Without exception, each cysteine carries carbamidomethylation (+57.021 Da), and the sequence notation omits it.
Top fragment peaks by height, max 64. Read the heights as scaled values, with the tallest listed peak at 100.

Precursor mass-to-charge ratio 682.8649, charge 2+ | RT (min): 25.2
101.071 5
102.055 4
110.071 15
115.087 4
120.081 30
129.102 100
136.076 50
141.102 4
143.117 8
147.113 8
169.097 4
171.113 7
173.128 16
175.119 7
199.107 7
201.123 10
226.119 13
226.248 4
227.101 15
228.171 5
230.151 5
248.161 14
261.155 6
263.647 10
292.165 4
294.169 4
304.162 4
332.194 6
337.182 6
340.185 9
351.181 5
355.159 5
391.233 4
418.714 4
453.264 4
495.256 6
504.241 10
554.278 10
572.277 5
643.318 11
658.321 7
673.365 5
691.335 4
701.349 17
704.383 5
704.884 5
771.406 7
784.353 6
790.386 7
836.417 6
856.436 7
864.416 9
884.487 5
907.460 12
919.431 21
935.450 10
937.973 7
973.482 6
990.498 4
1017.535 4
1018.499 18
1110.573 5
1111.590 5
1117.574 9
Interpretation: SLFSHAFEVVKT
How sure: 0.99
Alternatives: none
Monoisotopic mass: 1363.7136 Da | Precursor error: +1.2 ppm | Neutral mass: 1363.715 Da | Order taken from the database: S1-L2, S4-H5, K11-T12
Peak assignments: 120.081 immonium F | 919.431 b8 | 1018.499 b9 | 173.128 a2 | 110.071 immonium H | 248.161 y2 | 643.318 b6 | 201.123 b2 | 554.278 b5-H2O | 1117.574 b10 | 790.386 b7 | 230.151 y2-H2O | 572.277 b5 | 1017.535 y9 | 102.055 y1-H2O | 990.498 a9
Apparently also in the isolation window: RHPYFYAPELLYYANK (3+), giving 147.113 y1 | 261.155 y2 | 294.169 b2 | 332.194 y3 | 495.256 y4 | 658.321 y5 | 701.349 b5 | 771.406 y6 | 864.416 b6 | 884.487 y7 | 935.450 b7

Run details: Digest: trypsin. The instrument was Orbitrap Exploris 480.